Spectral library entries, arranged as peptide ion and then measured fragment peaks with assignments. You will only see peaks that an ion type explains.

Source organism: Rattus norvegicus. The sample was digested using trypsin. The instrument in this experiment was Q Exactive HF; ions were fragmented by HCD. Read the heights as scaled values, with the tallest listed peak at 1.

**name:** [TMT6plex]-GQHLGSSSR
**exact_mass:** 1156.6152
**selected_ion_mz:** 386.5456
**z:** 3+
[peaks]
110.07 1.00 [Imm-H]; 112.09 0.11 [Imm-R-NH3]
158.09 0.13 [y1-NH3]; 175.12 0.70 [y1]
230.17 0.16 [intact tag]; 276.66 0.24 [b3^2]
287.19 0.09 [b1]; 372.20 0.06 [y7^2]
415.25 0.53 [b2]; 493.24 0.90 [y5]
524.31 0.14 [a3]; 552.31 0.33 [b3]
606.32 0.23 [y6]
END
Assignment confidence: fairly high

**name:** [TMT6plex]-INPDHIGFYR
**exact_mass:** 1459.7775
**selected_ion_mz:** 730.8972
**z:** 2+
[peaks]
110.07 0.29 [Imm-H]; 112.09 0.08 [Imm-R-NH3]
120.08 0.06 [Imm-F]; 136.08 0.27 [Imm-Y]
158.09 0.06 [y1-NH3]; 175.12 0.47 [y1]
230.17 0.97 [intact tag]; 315.26 0.32 [a1]
321.16 0.06 [y2-NH3]; 343.25 0.52 [b1]
403.72 0.19 [b5^2]; 457.30 0.37 [b2]
488.77 0.15 [b7^2]; 542.27 0.13 [y4]
562.31 0.11 [b8^2]; 638.34 0.06 [y5-NH3]
655.35 0.07 [y5]; 669.38 0.79 [b4]
721.90 0.22 [p-H2O^2]; 722.39 0.29 [p-NH3^2]
792.42 1.00 [y6]; 806.44 0.15 [b5]
919.53 0.09 [b6]; 986.48 0.06 [y8-H2O]
1004.49 0.26 [y8]; 1101.53 0.06 [y9-NH3]
1118.54 0.36 [y9]; 1286.67 0.10 [b9]
END
Assignment confidence: high

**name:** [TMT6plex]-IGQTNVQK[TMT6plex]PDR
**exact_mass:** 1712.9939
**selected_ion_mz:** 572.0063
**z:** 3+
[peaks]
101.07 0.12 [Imm-Q]; 112.09 0.06 [Imm-R-NH3]
158.09 0.09 [y1-NH3]; 175.12 1.00 [y1]
230.17 0.58 [intact tag]; 315.26 0.07 [a1]
343.25 0.13 [b1]; 370.17 0.11 [y3-NH3]
387.20 0.11 [y3]; 528.34 0.07 [b3]
566.00 0.07 [p-H2O^3]; 566.34 0.14 [p-NH3^3]
664.41 0.24 [b8^2]; 686.38 0.19 [y10^2]
743.43 0.18 [b5]; 770.45 0.42 [b10^2]
END
Assignment confidence: high

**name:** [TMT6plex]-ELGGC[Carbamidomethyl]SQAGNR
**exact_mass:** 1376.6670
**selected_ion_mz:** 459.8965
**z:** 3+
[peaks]
101.07 0.08 [Imm-Q]; 102.06 0.05 [Imm-E]
112.09 0.14 [Imm-R-NH3]; 133.04 0.11 [Imm-C(cam)]
158.09 0.24 [y1-NH3]; 175.12 1.00 [y1]
230.17 0.39 [intact tag]; 346.18 0.16 [y3]
417.22 0.29 [y4]; 472.30 0.09 [b2]
528.26 0.11 [y5-NH3]; 529.32 0.14 [b3]
545.28 0.07 [y5]; 586.34 0.23 [b4]
632.32 0.12 [y6]
END
Assignment confidence: high

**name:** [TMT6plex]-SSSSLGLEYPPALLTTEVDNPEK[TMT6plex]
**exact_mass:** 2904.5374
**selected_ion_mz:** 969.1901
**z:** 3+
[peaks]
136.08 0.29 [Imm-Y]; 230.17 0.37 [intact tag]
266.15 0.33 [int. PPA]; 376.28 0.55 [y1]
379.24 0.25 [int. PPAL]; 492.32 0.19 [int. PPALL]
602.37 0.63 [y3]; 691.40 0.10 [b5]
716.41 0.35 [y4]; 748.41 0.13 [b6]
831.44 0.28 [y5]; 861.49 0.16 [b7]
876.99 0.23 [y14^2]; 930.52 0.25 [y6]
990.53 0.56 [b8]; 1059.57 0.09 [y7]
1142.59 0.09 [y8-H2O]; 1153.59 1.00 [b9]
1155.62 0.17 [y19-H2O^2]; 1261.66 0.20 [y9]
1374.73 0.14 [y10]; 1531.84 0.10 [b13]
END
Assignment confidence: high